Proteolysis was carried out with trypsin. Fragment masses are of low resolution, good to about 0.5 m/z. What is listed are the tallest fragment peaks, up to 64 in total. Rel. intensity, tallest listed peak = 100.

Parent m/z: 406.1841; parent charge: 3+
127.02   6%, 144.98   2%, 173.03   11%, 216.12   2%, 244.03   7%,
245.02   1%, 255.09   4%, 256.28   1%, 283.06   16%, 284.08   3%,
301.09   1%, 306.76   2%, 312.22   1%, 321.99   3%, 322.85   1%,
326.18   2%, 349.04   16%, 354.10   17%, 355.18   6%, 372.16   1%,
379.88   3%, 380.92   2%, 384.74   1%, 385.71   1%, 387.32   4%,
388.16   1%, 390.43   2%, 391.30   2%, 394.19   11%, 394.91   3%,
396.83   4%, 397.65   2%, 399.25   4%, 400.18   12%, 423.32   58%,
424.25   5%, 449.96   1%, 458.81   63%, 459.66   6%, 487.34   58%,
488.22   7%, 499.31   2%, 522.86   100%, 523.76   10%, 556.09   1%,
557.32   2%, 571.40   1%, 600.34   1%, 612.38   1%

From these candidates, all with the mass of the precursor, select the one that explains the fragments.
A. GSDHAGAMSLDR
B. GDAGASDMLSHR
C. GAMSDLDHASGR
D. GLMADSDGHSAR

B
Count the b and y ions that match: 2 for A, 13 for B, 3 for C and 3 for D.

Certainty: near certain, 99%
Fragment assignments: {"399.25": "y3", "379.88": "y6++", "423.32": "y7++", "458.81": "y8++", "487.34": "y9++", "522.86": "y10++", "349.04": "y10+++", "173.03": "b2", "244.03": "b3", "283.06": "b4-H2O", "354.10": "b5-H2O", "400.18": "precursor-H2O+++", "355.18": "b5-H2O iso1"}